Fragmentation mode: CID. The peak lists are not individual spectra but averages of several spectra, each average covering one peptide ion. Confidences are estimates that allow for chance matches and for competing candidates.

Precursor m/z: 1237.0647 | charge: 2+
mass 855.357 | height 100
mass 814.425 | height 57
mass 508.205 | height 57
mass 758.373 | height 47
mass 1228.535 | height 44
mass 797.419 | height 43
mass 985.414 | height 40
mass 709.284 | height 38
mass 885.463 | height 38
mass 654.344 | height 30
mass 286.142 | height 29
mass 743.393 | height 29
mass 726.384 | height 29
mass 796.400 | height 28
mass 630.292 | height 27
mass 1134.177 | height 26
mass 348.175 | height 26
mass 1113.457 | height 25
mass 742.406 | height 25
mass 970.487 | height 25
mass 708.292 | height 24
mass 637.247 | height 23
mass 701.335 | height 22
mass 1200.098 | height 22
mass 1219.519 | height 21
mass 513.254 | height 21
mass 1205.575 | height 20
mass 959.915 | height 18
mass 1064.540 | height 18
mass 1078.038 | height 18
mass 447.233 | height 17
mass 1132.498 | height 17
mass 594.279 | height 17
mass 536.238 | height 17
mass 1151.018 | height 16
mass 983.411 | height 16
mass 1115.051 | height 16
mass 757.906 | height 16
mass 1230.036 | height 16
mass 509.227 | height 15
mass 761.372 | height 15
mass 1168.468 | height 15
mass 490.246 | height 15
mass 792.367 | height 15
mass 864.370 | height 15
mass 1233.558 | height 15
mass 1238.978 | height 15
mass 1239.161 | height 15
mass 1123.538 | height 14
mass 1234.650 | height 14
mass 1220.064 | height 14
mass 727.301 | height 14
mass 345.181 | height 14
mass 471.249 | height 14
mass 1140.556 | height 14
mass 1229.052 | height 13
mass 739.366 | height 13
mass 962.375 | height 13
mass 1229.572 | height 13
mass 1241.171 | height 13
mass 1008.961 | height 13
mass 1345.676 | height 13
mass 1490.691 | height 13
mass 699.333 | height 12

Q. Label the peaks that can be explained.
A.
348.18  y4
508.21  y5
637.25  y6
708.29  y7
855.36  y8
983.41  y10
1151.02  y23++
345.18  b4
630.29  b7
743.39  b8
814.43  b9
885.46  b10
1490.69  b15
796.40  b9-H2O
1228.54  prec-NH3++
286.14  int VDA
1229.05  prec-NH3++ isotope
1229.57  prec-NH3++ 2nd isotope

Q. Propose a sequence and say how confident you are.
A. ATATVDALAAM(+15.99)DTLEGAFAEC(+57.02)SGGK
Estimated probability: 99%

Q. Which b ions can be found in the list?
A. b4, b7, b8, b9, b10 and b15.

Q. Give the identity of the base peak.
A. Peak m/z 855.357 -> y8: the last 8 residues (FAECSGGK), charge 1+.

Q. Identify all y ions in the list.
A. y4, y5, y6, y7, y8, y10 and y23.

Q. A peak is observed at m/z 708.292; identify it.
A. The m/z 708.292 peak is y7, meaning the last 7 residues (AECSGGK), charge 1+.